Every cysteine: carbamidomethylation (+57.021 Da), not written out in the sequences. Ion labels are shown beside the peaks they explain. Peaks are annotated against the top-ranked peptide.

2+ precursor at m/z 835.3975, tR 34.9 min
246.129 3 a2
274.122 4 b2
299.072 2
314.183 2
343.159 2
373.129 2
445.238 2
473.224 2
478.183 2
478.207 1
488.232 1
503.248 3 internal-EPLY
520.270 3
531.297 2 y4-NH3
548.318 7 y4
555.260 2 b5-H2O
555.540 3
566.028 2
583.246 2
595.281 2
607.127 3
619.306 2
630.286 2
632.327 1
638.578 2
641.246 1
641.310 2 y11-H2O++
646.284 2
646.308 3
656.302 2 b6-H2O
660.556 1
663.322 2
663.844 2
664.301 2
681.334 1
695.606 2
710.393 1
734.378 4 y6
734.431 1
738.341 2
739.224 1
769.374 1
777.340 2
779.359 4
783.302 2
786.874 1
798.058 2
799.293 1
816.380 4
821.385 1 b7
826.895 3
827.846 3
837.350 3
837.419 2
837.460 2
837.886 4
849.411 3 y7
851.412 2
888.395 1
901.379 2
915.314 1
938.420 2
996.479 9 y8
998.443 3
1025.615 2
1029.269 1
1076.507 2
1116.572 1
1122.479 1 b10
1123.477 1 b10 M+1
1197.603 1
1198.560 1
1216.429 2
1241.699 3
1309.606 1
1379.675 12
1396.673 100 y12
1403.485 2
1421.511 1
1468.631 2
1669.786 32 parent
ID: LCPTTTFDGEPLYR - 0.90
PTMs: only the fixed ones
Share of listed intensity explained: 56%
Bond coverage: 5 of 13
Protein's organism: Caulobacter vibrioides
Precursor neutral mass: 1668.780 Da
Specificity: one end was not made by the enzyme

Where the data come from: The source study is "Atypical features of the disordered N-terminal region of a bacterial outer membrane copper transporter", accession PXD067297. Sample species: Caulobacter vibrioides NA1000. The sample: strain: NA1000; medium: PYE. Digestion: trypsin. Acquired on timsTOF Pro.